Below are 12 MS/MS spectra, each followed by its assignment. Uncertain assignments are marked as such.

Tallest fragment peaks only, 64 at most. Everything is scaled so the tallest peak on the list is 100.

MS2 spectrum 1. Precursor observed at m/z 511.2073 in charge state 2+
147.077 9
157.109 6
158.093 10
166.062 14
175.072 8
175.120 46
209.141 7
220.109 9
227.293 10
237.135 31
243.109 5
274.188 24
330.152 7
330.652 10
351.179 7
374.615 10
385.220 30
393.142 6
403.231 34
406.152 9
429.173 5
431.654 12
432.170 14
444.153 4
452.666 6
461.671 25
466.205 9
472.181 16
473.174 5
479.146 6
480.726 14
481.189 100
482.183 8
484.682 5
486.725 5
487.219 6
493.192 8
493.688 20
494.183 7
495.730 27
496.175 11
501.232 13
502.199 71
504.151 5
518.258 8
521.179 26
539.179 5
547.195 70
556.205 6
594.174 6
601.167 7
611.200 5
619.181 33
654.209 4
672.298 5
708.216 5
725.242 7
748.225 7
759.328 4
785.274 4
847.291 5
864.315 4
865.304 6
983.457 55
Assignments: y1+ +R at 175.120; y2+ +V at 274.188; y3+ +E at 403.231; y4+ +D[Cation:K] at 556.205; y6+ +ND at 785.274; y6++ at 393.142; y7++ +H at 461.671; b2+ +VH at 237.135; b3+ +N at 351.179; b4+ +D at 466.205; b5+ +D[Cation:K] at 619.181; b6+ +E at 748.225; b6++ at 374.615; b7+ +V at 847.291; y1-NH3+ at 158.093; y3-H2O+ at 385.220; y4-NH3+ at 539.179; y5-NH3+ at 654.209; y7-H2O++ at 452.666; b5-H2O+ at 601.167; a2+ at 209.141; parent-H2O++ at 502.199
Best hit: VHNDDEVR plus a potassium ion in place of a proton (+37.956 Da), site not determined
Probability: 90%
Competing matches: nothing close

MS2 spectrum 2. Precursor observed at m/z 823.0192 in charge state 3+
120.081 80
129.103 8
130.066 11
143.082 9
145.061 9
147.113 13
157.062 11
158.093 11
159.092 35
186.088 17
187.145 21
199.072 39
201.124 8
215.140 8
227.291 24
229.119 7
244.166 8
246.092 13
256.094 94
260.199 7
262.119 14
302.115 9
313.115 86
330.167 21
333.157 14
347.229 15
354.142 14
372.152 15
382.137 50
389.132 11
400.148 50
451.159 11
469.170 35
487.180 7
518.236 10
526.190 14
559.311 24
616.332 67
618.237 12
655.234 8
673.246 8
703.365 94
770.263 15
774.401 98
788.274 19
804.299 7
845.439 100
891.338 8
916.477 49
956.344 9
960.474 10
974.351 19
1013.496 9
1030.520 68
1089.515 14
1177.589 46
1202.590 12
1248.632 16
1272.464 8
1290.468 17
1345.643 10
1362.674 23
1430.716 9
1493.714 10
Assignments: y1+ +K at 147.113; y2+ +L at 260.199; y3+ +S at 347.229; y5+ +PD at 559.311; y6+ +G at 616.332; y7+ +S at 703.365; y8+ +A at 774.401; y9+ +A at 845.439; y10+ +A at 916.477; y11+ +N at 1030.520; y12+ +F at 1177.589; y13+ +A at 1248.632; y14+ +N at 1362.674; y15+ +M at 1493.714; b2+ +TN[Ammonia-loss] at 199.072; b3+ +G at 256.094; b4+ +G at 313.115; b5+ +S at 400.148; b6+ +S at 487.180; b8+ +GE at 673.246; b9+ +D at 788.274; b10+ +W at 974.351; b13+ +MNA at 1290.468; y1-H2O+ at 129.103; y11-NH3+ at 1013.496; y14-NH3+ at 1345.643; b5-H2O+ at 382.137; b6-H2O+ at 469.170; b7-H2O+ at 526.190; b8-H2O+ at 655.234; b9-H2O+ at 770.263; b10-H2O+ at 956.344; b13-H2O+ at 1272.464; a5+ at 372.152; AA internal at 143.082; GS internal at 145.061; NA-CO internal at 158.093; NA internal at 186.088; SL internal at 201.124; MN internal at 246.092; FN internal at 262.119; DW internal at 302.115; NAF internal at 333.157; SGED internal at 389.132; F immonium at 120.081; W immonium at 159.092
Best hit: TN[Ammonia-loss]GGSSGEDWMNAFNAAASGPDSLK
Probability: 75%
Competing matches: something unlisted, probability 25%

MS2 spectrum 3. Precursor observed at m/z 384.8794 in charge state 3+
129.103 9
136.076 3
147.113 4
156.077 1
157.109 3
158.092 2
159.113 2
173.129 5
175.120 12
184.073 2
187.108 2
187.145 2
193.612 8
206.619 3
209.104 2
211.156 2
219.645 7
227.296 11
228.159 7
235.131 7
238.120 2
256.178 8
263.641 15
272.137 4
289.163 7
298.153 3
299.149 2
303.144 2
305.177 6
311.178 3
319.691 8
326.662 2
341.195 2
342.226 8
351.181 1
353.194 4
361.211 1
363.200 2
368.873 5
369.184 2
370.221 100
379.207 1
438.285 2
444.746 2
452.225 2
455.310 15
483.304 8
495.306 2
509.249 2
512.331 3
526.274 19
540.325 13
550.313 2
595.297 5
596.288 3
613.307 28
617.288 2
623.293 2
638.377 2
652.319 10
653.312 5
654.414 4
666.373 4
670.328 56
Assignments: y1+ +R at 175.120; y2+ +N at 289.163; y3++ +P at 193.612; y4++ +T[Dehydrated] at 235.131; y5+ +G at 526.274; y5++ at 263.641; y6+ +S at 613.307; y7+ +G at 670.328; b2+ +RV at 256.178; b3+ +N at 370.221; b4+ +I at 483.304; b5+ +G at 540.325; y1-H2O+ at 157.109; y1-NH3+ at 158.092; y2-NH3+ at 272.137; y4-NH3+ at 452.225; y5-NH3+ at 509.249; y6-H2O+ at 595.297; y6-H2O++ at 298.153; y7-H2O+ at 652.319; y7-H2O++ at 326.662; b3-NH3+ at 353.194; b6-H2O++ at 305.177; b7-H2O+ at 666.373; a3+ at 342.226; a4+ at 455.310; a5+ at 512.331; parent-NH3+++ at 379.207; GT[Dehydrated]P internal at 238.120
Best hit: RVNIGSGT[Dehydrated]PNR
Probability: 90%
Competing matches: nothing close

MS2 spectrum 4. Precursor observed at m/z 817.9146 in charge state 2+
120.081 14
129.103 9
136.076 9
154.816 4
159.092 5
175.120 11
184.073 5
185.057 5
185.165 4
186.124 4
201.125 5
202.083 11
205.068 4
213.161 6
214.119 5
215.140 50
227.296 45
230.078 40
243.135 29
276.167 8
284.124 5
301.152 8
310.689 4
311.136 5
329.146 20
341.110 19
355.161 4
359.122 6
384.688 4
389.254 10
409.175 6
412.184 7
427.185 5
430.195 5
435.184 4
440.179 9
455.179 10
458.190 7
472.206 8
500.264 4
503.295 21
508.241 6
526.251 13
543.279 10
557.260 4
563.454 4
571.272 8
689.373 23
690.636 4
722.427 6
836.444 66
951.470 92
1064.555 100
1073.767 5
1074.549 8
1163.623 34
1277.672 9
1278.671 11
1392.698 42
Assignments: y1+ +R at 175.120; y2+ +T at 276.167; y3+ +I at 389.254; y4+ +N at 503.295; y5+ +W at 689.373; y6+ +F at 836.444; y7+ +D at 951.470; y8+ +I at 1064.555; y9+ +V at 1163.623; y10+ +N at 1277.672; y11+ +N[Deamidated] at 1392.698; b2+ +LE at 243.135; b4+ +N[Deamidated]N at 472.206; b5+ +V at 571.272; b4-NH3+ at 455.179; a2+ at 215.140; a5+ at 543.279; VI-CO internal at 185.165; NV-CO internal at 186.124; N[Deamidated]N-CO internal at 202.083; VI internal at 213.161; NV internal at 214.119; N[Deamidated]N internal at 230.078; N[Deamidated]NV internal at 329.146; EN[Deamidated]N-H2O internal at 341.110; EN[Deamidated]N internal at 359.122; EN[Deamidated]NV internal at 458.190; F immonium at 120.081; W immonium at 159.092; y10+ isotope at 1278.671
Best hit: LEN[Deamidated]NVIDFWNITR
Probability: 75%
Competing matches: LENN[Deamidated]VIDFWNITR, probability 20%
The fragments leave the site open.

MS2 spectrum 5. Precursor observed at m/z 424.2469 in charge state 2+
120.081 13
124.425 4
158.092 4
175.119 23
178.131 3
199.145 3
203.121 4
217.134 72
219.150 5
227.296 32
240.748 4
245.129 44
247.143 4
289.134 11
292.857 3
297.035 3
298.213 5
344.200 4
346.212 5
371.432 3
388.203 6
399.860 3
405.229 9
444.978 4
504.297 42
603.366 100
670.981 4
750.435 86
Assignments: y1+ +R at 175.119; y3+ +VM at 405.229; y4+ +V at 504.297; y5+ +V at 603.366; y6+ +F at 750.435; b2+ +PF at 245.129; b3+ +V at 344.200; y1-NH3+ at 158.092; y2-NH3+ at 289.134; y3-NH3+ at 388.203; a2+ at 217.134; VV internal at 199.145; FV-CO internal at 219.150; FV internal at 247.143; VVV internal at 298.213; FVV internal at 346.212; F immonium at 120.081
Best hit: PFVVVMR
Probability: 99%
Competing matches: nothing close

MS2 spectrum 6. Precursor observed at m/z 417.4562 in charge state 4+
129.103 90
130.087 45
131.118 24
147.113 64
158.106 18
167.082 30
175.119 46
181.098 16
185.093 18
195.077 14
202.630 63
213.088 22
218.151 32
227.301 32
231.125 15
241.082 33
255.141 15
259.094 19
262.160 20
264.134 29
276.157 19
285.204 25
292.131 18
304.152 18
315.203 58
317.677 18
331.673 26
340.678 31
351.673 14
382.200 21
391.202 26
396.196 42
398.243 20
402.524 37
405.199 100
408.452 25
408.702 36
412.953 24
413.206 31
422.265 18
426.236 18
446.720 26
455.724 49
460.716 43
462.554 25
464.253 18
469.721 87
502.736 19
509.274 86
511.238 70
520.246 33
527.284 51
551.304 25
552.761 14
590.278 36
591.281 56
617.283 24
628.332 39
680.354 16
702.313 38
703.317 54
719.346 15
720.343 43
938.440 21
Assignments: y1+ +K at 147.113; y2+ +A at 218.151; y3+ +P at 315.203; y3++ at 158.106; y4+ +T[Dehydrated] at 398.243; y5+ +E at 527.284; y6+ +T at 628.332; b2+ +RK at 285.204; b3+ +H at 422.265; b4+ +E at 551.304; b4++ at 276.157; b5+ +E at 680.354; b5++ at 340.678; b6++ +E at 405.199; b7+ +E at 938.440; b7++ at 469.721; b8++ +T at 520.246; y1-H2O+ at 129.103; y1-NH3+ at 130.087; y5-H2O+ at 509.274; y5-H2O++ at 255.141; b3-H2O++ at 202.630; b5-H2O++ at 331.673; b6-H2O++ at 396.196; b7-H2O++ at 460.716; b8-H2O++ at 511.238; parent-H2O++++ at 412.953; parent-NH3++++ at 413.206; T[Dehydrated]P internal at 181.098; ET[Dehydrated]-CO internal at 185.093; ET[Dehydrated]-H2O internal at 195.077; ET[Dehydrated] internal at 213.088; EE-H2O internal at 241.082; EE internal at 259.094
Best hit: RKHEEEETTET[Dehydrated]PAK
Probability: 80%
Competing matches: RKHEEEETTE[Dehydrated]TPAK, probability 10%
The fragments leave the site open.

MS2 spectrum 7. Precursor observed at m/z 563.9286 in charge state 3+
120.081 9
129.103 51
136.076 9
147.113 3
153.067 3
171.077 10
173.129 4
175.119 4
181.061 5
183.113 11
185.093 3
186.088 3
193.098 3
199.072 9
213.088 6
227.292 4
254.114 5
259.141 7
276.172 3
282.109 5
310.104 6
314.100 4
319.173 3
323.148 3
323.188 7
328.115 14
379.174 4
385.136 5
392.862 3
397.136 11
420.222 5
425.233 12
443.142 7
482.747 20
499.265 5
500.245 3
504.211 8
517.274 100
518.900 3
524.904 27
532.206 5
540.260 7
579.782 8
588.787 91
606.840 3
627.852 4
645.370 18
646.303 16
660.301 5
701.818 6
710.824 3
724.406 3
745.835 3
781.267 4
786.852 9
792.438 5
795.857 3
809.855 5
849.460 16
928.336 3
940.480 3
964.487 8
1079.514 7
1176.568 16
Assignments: y1+ +R at 175.119; y3+ +SG at 319.173; y4+ +T at 420.222; y5+ +P at 517.274; y5++ at 259.141; y6+ +K at 645.370; y6++ at 323.188; y7+ +F at 792.438; y8+ +G at 849.460; y8++ at 425.233; y9+ +D at 964.487; y9++ at 482.747; y10+ +D at 1079.514; y10++ at 540.260; y11+ +P at 1176.568; y11++ at 588.787; y12++ +D at 646.303; y13++ +E at 710.824; y15++ +T[Dehydrated]S at 795.857; b2+ +VT[Dehydrated] at 183.113; y5-H2O+ at 499.265; y5-NH3+ at 500.245; y11-H2O++ at 579.782; y13-H2O++ at 701.818; y15-H2O++ at 786.852; T[Dehydrated]S-H2O internal at 153.067; T[Dehydrated]S internal at 171.077; DP-CO internal at 185.093; DP internal at 213.088; FK internal at 276.172; DPD internal at 328.115; PDDG internal at 385.136; DPDD internal at 443.142; PDDGF internal at 532.206; PDDGFK internal at 660.301; F immonium at 120.081
Best hit: VT[Dehydrated]SEDPDDGFKPTSGR
Probability: 60%
Competing matches: VTSE[Dehydrated]DPDDGFKPTSGR, probability 15%; VTS[Dehydrated]EDPDDGFKPTSGR, probability 10%
The fragments leave the site open.

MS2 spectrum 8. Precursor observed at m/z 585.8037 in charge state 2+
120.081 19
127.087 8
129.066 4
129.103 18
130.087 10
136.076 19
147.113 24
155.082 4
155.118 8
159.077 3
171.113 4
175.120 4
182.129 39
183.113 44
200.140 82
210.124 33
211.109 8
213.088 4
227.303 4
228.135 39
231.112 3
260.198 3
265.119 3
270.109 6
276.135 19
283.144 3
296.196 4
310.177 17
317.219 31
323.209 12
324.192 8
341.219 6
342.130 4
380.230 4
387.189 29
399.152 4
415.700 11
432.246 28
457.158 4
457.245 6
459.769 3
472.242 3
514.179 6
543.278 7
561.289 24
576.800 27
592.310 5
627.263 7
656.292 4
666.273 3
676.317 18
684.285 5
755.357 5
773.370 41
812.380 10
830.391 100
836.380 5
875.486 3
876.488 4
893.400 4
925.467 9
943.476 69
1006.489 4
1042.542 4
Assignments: y1+ +K at 147.113; y2+ +L at 260.198; y3+ +G at 317.219; y4+ +N[Deamidated] at 432.246; y5+ +E at 561.289; y6+ +D at 676.317; y7+ +P at 773.370; y7++ at 387.189; y8+ +G at 830.391; y8++ at 415.700; y9+ +I at 943.476; y9++ at 472.242; y10+ +V at 1042.542; b2+ +QV at 228.135; b3+ +I at 341.219; y1-H2O+ at 129.103; y1-NH3+ at 130.087; y5-H2O+ at 543.278; y7-H2O+ at 755.357; y8-H2O+ at 812.380; y9-H2O+ at 925.467; b2-H2O+ at 210.124; b2-NH3+ at 211.109; b3-H2O+ at 323.209; b3-NH3+ at 324.192; b4-H2O+ at 380.230; b6-H2O+ at 592.310; b8-H2O+ at 836.380; b9-H2O+ at 893.400; b10-H2O+ at 1006.489; a2+ at 200.140; parent-H2O++ at 576.800; GP-CO internal at 127.087; GP internal at 155.082; IG internal at 171.113; PD internal at 213.088; GPD internal at 270.109; PDE internal at 342.130; GPDE internal at 399.152; PDEN[Deamidated] internal at 457.158; PDEN[Deamidated]G internal at 514.179; PDEN[Deamidated]GL internal at 627.263
Best hit: QVIGPDEN[Deamidated]GLK
Probability: 99%
Competing matches: nothing close

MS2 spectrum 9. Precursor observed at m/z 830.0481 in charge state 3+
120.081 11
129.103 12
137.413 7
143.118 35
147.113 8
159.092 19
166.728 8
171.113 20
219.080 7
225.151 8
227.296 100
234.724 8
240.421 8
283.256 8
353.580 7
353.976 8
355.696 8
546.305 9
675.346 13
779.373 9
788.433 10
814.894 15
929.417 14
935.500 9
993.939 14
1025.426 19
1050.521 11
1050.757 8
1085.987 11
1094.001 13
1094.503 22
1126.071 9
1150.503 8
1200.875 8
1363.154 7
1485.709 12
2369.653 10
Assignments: y1+ +K at 147.113; y4+ +NWV at 546.305; y5+ +E at 675.346; y6+ +I at 788.433; y7+ +F at 935.500; y8+ +D at 1050.521; y16++ at 929.417; y17++ +E at 993.939; y19++ +SI at 1094.001; b2+ +GL at 171.113; b10+ at 1025.426; y1-H2O+ at 129.103; a2+ at 143.118; MS internal at 219.080; F immonium at 120.081; W immonium at 159.092; y19++ isotope at 1094.503
Best hit: GLMSIEDDAAPTQSDFIENWVK and a sodium ion in place of a proton (+21.982 Da), position not fixed by the fragments
Probability: 90%
Competing matches: nothing close

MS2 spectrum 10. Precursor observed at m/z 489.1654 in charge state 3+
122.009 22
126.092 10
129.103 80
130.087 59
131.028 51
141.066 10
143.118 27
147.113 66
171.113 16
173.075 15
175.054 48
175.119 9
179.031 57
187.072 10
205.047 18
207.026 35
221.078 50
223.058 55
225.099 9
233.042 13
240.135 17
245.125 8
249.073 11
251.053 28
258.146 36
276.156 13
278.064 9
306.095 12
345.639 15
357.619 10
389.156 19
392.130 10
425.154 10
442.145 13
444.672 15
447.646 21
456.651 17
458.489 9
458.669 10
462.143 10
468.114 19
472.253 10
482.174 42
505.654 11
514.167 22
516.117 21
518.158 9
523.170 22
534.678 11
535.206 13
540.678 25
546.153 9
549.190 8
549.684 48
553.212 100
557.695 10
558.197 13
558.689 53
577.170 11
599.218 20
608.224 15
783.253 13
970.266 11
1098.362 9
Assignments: y1+ +K at 147.113; y2+ +E at 276.156; y3+ +C[Methylthio] at 425.154; y4+ +G at 482.174; y5+ +A at 553.212; y6++ +H at 345.639; y7++ +S at 389.156; y9++ +DE[Cation:Al] at 523.170; y10++ +A at 558.689; y11++ +V at 608.224; b2+ +TC[Methylthio] at 251.053; y1-H2O+ at 129.103; y1-NH3+ at 130.087; y2-H2O+ at 258.146; y5-H2O+ at 535.206; y8-H2O++ at 456.651; y9-H2O++ at 514.167; y10-H2O+ at 1098.362; y10-H2O++ at 549.684; y11-H2O++ at 599.218; b2-H2O+ at 233.042; a2+ at 223.058; VA-CO internal at 143.118; VA internal at 171.113; GC[Methylthio]-CO internal at 179.031; AD internal at 187.072; GC[Methylthio] internal at 207.026; C[Methylthio]V-CO internal at 221.078; SH internal at 225.099; C[Methylthio]V internal at 249.073; AGC[Methylthio] internal at 278.064
Best hit: TC[Methylthio]VADESHAGC[Methylthio]EK plus an aluminium ion in place of three protons (+23.958 Da), site not determined
Probability: 90%
Competing matches: nothing close

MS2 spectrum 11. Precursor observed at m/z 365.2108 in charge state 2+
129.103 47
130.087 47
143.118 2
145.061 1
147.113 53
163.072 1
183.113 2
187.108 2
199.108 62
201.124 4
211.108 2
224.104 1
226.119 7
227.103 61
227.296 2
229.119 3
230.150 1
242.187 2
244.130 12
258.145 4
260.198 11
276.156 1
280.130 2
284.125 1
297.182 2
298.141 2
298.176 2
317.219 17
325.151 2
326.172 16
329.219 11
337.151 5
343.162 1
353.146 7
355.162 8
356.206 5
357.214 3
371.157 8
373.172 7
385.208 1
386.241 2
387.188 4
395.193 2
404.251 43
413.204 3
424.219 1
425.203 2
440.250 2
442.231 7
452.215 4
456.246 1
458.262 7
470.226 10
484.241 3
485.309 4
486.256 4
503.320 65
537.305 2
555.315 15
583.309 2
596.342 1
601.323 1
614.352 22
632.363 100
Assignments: y1+ +K at 147.113; y2+ +L at 260.198; y3+ +G at 317.219; y4+ +S at 404.251; y5+ +V at 503.320; y6+ +E at 632.363; b2+ +PE at 227.103; b3+ +V at 326.172; b4+ +S at 413.204; b5+ +G at 470.226; b6+ +L at 583.309; y1-H2O+ at 129.103; y1-NH3+ at 130.087; y2-H2O+ at 242.187; y4-H2O+ at 386.241; y5-H2O+ at 485.309; y6-H2O+ at 614.352; b4-H2O+ at 395.193; b5-H2O+ at 452.215; a2+ at 199.108; a3+ at 298.176; a4+ at 385.208; a5+ at 442.231; a6+ at 555.315; parent-H2O++ at 356.206; SG internal at 145.061; VS internal at 187.108; EV-CO internal at 201.124; EV-H2O internal at 211.108; VSG-H2O internal at 226.119; EV internal at 229.119; VSG internal at 244.130; SGL internal at 258.145; VSGL internal at 357.214; EVSG internal at 373.172
Best hit: PEVSGLK
Probability: 99%
Competing matches: nothing close

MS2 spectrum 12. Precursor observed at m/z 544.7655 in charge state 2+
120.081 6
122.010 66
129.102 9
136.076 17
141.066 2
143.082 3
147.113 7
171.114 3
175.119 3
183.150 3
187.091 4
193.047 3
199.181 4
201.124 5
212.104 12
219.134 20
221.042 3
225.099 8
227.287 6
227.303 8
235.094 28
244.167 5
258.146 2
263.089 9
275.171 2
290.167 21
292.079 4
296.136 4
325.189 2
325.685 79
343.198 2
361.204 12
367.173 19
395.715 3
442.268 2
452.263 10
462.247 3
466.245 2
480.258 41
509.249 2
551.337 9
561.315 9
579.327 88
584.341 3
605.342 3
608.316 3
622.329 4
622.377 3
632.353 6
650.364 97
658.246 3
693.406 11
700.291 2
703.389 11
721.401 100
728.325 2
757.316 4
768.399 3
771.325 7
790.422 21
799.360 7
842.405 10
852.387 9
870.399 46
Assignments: y2+ +IS at 219.134; b2+ +HS at 225.099; b3+ +A at 296.136; b4+ +A at 367.173; b5+ +L at 480.258; b6+ +V at 579.327; b6++ at 290.167; b7+ +A at 650.364; b7++ at 325.685; b8+ +A at 721.401; b8++ at 361.204; b9+ +C[Methylthio] at 870.399; y2-H2O+ at 201.124; b5-H2O+ at 462.247; b6-H2O+ at 561.315; b7-H2O+ at 632.353; b8-H2O+ at 703.389; b9-H2O+ at 852.387; a5+ at 452.263; a8+ at 693.406; a9+ at 842.405; AA internal at 143.082; VA internal at 171.114; AC[Methylthio]-CO internal at 193.047; AC[Methylthio] internal at 221.042; C[Methylthio]I-CO internal at 235.094; C[Methylthio]I internal at 263.089; AAC[Methylthio] internal at 292.079; SAAL internal at 343.198
Best hit: HSAALVAAC[Methylthio]IS
Probability: 99%
Competing matches: nothing close

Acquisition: The sample was sourced from Arabidopsis thaliana. Sample details: strain: Col-0; material: seedlings, 7-day-old; extract: streptavidin pull-down of biotinylated proteins, on-bead trypsin digest. Proteins were digested with trypsin. Measured on Orbitrap Exploris 480 (HCD).